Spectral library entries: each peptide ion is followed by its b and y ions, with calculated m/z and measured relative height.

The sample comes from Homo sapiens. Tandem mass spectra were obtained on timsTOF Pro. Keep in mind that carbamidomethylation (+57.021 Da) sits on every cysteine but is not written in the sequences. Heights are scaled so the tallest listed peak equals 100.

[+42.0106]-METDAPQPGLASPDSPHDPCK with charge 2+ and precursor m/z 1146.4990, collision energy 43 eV
    MZ 590.213 INT 100 <b_5+>
    MZ 656.282 INT 88 <y_5+>
    MZ 1452.631 INT 54 <b_14+>
    MZ 1139.479 INT 52 <y_10+>
    MZ 519.176 INT 41 <b_4+>
    MZ 1052.447 INT 35 <y_9+>
    MZ 840.367 INT 27 <y_7+>

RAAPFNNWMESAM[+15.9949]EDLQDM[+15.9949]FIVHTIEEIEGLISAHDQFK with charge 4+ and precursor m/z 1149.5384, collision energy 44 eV
    MZ 473.243 INT 100 <y_8++>
    MZ 940.409 INT 79 <b_16++>
    MZ 558.296 INT 75 <y_10++>
    MZ 826.353 INT 73 <b_14++>
    MZ 1358.668 INT 69 <y_23++>
    MZ 652.796 INT 67 <b_11++>
    MZ 609.280 INT 61 <b_10++>
    MZ 679.359 INT 57 <y_12++>
    MZ 1004.438 INT 56 <b_17++>
    MZ 1115.584 INT 54 <y_10+>
    MZ 543.304 INT 52 <b_5+>
    MZ 983.997 INT 52 <y_17++>
    MZ 883.867 INT 50 <b_15++>
    MZ 1375.621 INT 49 <b_12+>
    MZ 1244.627 INT 46 <y_11+>
    MZ 745.363 INT 46 <y_6+>
    MZ 479.238 INT 43 <b_8++>
    MZ 945.479 INT 43 <y_8+>
    MZ 537.267 INT 42 <y_4+>
    MZ 832.395 INT 42 <y_7+>
    MZ 771.390 INT 37 <b_7+>
    MZ 761.832 INT 36 <b_13++>
    MZ 1217.552 INT 32 <b_10+>
    MZ 1304.584 INT 31 <b_11+>
    MZ 657.347 INT 29 <b_6+>
    MZ 957.469 INT 27 <b_8+>
    MZ 674.326 INT 20 <y_5+>
    MZ 1088.509 INT 14 <b_9+>
    MZ 808.402 INT 14 <y_14++>

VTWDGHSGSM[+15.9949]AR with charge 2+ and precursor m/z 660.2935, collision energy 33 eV
    MZ 537.245 INT 100 <y_5+>
    MZ 761.336 INT 88 <y_7+>
    MZ 480.223 INT 85 <y_4+>
    MZ 1119.464 INT 80 <y_10+>
    MZ 783.342 INT 78 <b_7+>
    MZ 624.277 INT 74 <y_6+>
    MZ 696.310 INT 69 <b_6+>
    MZ 818.357 INT 31 <y_8+>

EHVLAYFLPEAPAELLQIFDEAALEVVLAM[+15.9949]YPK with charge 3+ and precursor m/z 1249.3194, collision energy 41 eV
    MZ 961.507 INT 100 <b_17++>
    MZ 856.434 INT 81 <y_15++>
    MZ 1249.686 INT 72 <y_11+>
    MZ 1249.136 INT 64 <b_22++>
    MZ 366.177 INT 60 <b_3+>
    MZ 860.430 INT 58 <b_7+>
    MZ 244.166 INT 57 <y_2+>
    MZ 550.298 INT 53 <b_5+>
    MZ 738.385 INT 52 <y_6+>
    MZ 407.229 INT 46 <y_3+>
    MZ 713.362 INT 45 <b_6+>
    MZ 554.264 INT 42 <y_4+>
    MZ 625.301 INT 37 <y_5+>
    MZ 1405.718 INT 33 <b_25++>
    MZ 837.454 INT 33 <y_7+>
    MZ 479.261 INT 32 <b_4+>
    MZ 1178.649 INT 30 <y_10+>
    MZ 1598.830 INT 28 <y_28++>
    MZ 1213.618 INT 27 <b_21++>
    MZ 936.522 INT 26 <y_8+>
    MZ 1561.328 INT 25 <b_28++>
    MZ 973.514 INT 22 <b_8+>
    MZ 1065.565 INT 19 <y_9+>
    MZ 1284.655 INT 18 <b_23++>
    MZ 1341.197 INT 5 <b_24++>

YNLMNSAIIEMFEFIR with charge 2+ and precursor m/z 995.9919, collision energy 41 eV
    MZ 971.466 INT 100 <y_7+>
    MZ 278.114 INT 78 <b_2+>
    MZ 391.198 INT 67 <b_3+>
    MZ 522.238 INT 60 <b_4+>
    MZ 636.281 INT 50 <b_5+>
    MZ 723.313 INT 44 <b_6+>
    MZ 1197.634 INT 35 <y_9+>

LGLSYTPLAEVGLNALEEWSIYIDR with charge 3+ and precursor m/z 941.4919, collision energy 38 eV
    MZ 566.293 INT 100 <y_4+>
    MZ 290.146 INT 89 <y_2+>
    MZ 534.292 INT 76 <b_5+>
    MZ 605.791 INT 74 <y_9++>
    MZ 766.409 INT 73 <y_6+>
    MZ 476.748 INT 53 <y_7++>
    MZ 662.333 INT 51 <y_10++>
    MZ 1046.042 INT 48 <y_18++>
    MZ 284.197 INT 48 <b_3+>
    MZ 845.477 INT 47 <b_8+>
    MZ 541.269 INT 43 <y_8++>
    MZ 953.981 INT 43 <y_16++>
    MZ 1045.556 INT 41 <b_10+>
    MZ 952.489 INT 38 <y_7+>
    MZ 679.377 INT 37 <y_5+>
    MZ 635.340 INT 34 <b_6+>
    MZ 403.230 INT 33 <y_3+>
    MZ 1144.625 INT 31 <b_11+>
    MZ 1210.574 INT 29 <y_9+>
    MZ 1323.658 INT 29 <y_10+>
    MZ 1201.646 INT 27 <b_12+>
    MZ 1081.531 INT 23 <y_8+>
    MZ 1094.568 INT 20 <y_19++>
    MZ 1499.810 INT 20 <b_15+>
    MZ 916.514 INT 20 <b_9+>
    MZ 1145.092 INT 4 <y_20++>

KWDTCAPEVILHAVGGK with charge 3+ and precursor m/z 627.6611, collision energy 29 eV
    MZ 681.404 INT 100 <y_7+>
    MZ 431.261 INT 77 <y_5+>
    MZ 447.282 INT 66 <y_9++>
    MZ 725.861 INT 55 <b_12++>
    MZ 762.324 INT 54 <b_6+>
    MZ 261.156 INT 53 <y_3+>
    MZ 810.914 INT 50 <b_14++>
    MZ 560.330 INT 45 <y_11++>
    MZ 794.488 INT 43 <y_8+>
    MZ 691.287 INT 42 <b_5+>
    MZ 1087.488 INT 40 <b_9+>
    MZ 397.748 INT 35 <y_8++>
    MZ 568.320 INT 35 <y_6+>
    MZ 595.848 INT 34 <y_12++>
    MZ 988.419 INT 31 <b_8+>
    MZ 893.557 INT 29 <y_9+>
    MZ 341.206 INT 27 <y_7++>
    MZ 360.224 INT 25 <y_4+>
    MZ 430.208 INT 25 <b_3+>
    MZ 726.387 INT 24 <y_14++>
    MZ 783.901 INT 23 <y_15++>
    MZ 761.380 INT 21 <b_13++>
    MZ 1022.599 INT 18 <y_10+>
    MZ 531.256 INT 17 <b_4+>
    MZ 876.941 INT 16 <y_16++>
    MZ 1119.652 INT 16 <y_11+>
    MZ 1200.572 INT 11 <b_10+>
    MZ 1190.689 INT 11 <y_12+>
    MZ 315.182 INT 8 <b_2+>

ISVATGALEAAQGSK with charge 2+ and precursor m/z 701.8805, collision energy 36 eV
    MZ 490.262 INT 100 <y_5+>
    MZ 1202.638 INT 100 <y_13+>
    MZ 419.225 INT 95 <y_4+>
    MZ 561.299 INT 95 <y_6+>
    MZ 803.426 INT 94 <y_8+>
    MZ 371.229 INT 91 <b_4+>
    MZ 529.298 INT 91 <b_6+>
    MZ 874.463 INT 81 <y_9+>
    MZ 1032.532 INT 78 <y_11+>
    MZ 931.484 INT 73 <y_10+>
    MZ 690.342 INT 66 <y_7+>
    MZ 1103.569 INT 60 <y_12+>
    MZ 1256.648 INT 20 <b_14+>

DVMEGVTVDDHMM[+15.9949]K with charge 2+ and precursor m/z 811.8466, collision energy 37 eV
    MZ 992.418 INT 100 <y_8+>
    MZ 475.186 INT 61 <b_4+>
    MZ 792.302 INT 60 <y_6+>
    MZ 532.207 INT 49 <b_5+>
    MZ 631.276 INT 47 <b_6+>
    MZ 732.323 INT 43 <b_7+>
    MZ 1061.446 INT 42 <b_10+>
    MZ 677.275 INT 42 <y_5+>
    MZ 346.143 INT 41 <b_3+>
    MZ 1091.486 INT 24 <y_9+>
    MZ 891.370 INT 19 <y_7+>
    MZ 1148.507 INT 13 <y_10+>
    MZ 1408.591 INT 12 <y_12+>

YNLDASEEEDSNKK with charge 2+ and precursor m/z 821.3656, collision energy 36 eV
    MZ 1136.507 INT 100 <y_10+>
    MZ 1251.534 INT 62 <y_11+>
    MZ 591.310 INT 38 <y_5+>
    MZ 1065.469 INT 24 <y_9+>
    MZ 506.225 INT 22 <b_4+>
    MZ 849.395 INT 19 <y_7+>

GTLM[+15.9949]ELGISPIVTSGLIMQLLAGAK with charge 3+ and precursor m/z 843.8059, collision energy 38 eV
    MZ 944.560 INT 100 <y_9+>
    MZ 275.171 INT 84 <y_3+>
    MZ 472.784 INT 81 <y_9++>
    MZ 459.293 INT 74 <y_5+>
    MZ 1128.597 INT 73 <b_11+>
    MZ 346.208 INT 67 <y_4+>
    MZ 700.435 INT 67 <y_7+>
    MZ 572.377 INT 62 <y_6+>
    MZ 548.238 INT 55 <b_5+>
    MZ 1302.745 INT 53 <y_13+>
    MZ 849.995 INT 51 <y_17++>
    MZ 935.048 INT 51 <y_19++>
    MZ 1401.813 INT 49 <y_14+>
    MZ 718.344 INT 47 <b_7+>
    MZ 1201.697 INT 47 <y_12+>
    MZ 419.196 INT 42 <b_4+>
    MZ 831.428 INT 39 <b_8+>
    MZ 831.476 INT 37 <y_8+>
    MZ 1114.665 INT 36 <y_11+>
    MZ 1328.713 INT 34 <b_13+>
    MZ 661.323 INT 31 <b_6+>
    MZ 918.460 INT 24 <b_9+>
    MZ 1015.513 INT 14 <b_10+>

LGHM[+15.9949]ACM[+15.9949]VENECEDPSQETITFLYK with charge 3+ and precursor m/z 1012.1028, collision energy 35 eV
    MZ 721.364 INT 100 <y_12++>
    MZ 663.851 INT 71 <y_11++>
    MZ 652.757 INT 61 <b_11++>
    MZ 865.901 INT 61 <y_14++>
    MZ 797.294 INT 59 <b_13++>
    MZ 732.772 INT 54 <b_12++>
    MZ 854.807 INT 49 <b_14++>
    MZ 1175.464 INT 37 <b_10+>
    MZ 686.275 INT 35 <b_6+>

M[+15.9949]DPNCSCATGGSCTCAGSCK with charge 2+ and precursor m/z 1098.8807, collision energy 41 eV
    MZ 1144.418 INT 100 <y_11+>
    MZ 952.296 INT 91 <b_8+>
    MZ 394.175 INT 77 <y_3+>
    MZ 721.228 INT 64 <b_6+>
    MZ 522.234 INT 60 <y_5+>
    MZ 451.197 INT 47 <y_4+>
    MZ 1316.503 INT 38 <y_13+>
    MZ 783.312 INT 27 <y_7+>